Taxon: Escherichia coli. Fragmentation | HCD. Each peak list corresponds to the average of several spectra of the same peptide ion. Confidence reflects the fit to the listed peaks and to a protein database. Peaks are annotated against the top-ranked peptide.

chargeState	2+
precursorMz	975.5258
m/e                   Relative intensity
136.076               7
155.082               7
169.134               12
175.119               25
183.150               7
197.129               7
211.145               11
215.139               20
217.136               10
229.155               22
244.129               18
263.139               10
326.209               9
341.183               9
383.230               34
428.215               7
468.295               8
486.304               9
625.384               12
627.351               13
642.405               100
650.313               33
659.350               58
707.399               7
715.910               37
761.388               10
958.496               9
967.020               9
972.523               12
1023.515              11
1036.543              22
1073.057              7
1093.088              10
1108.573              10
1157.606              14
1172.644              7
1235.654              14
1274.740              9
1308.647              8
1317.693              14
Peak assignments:
136.076  immonium Y
175.119  y1
263.139  b2
428.215  int ADQL
468.295  int PTLR
625.384  y5-NH3
642.405  y5
707.399  y12-NH3++
715.910  y12++
761.388  b7
967.020  precursor-NH3++
1172.644  y10-NH3
1308.647  b12
Possible identities:
#1 VYAADQLFATLDPTLRR - very likely, 90%
Mods: none | Chemical formula: C88H140N24O26 | Share of listed intensity explained: 38% | Protein: GTPase HflX (hflX, P25519) | Position in protein: 222-238 | Protein's organism: Escherichia coli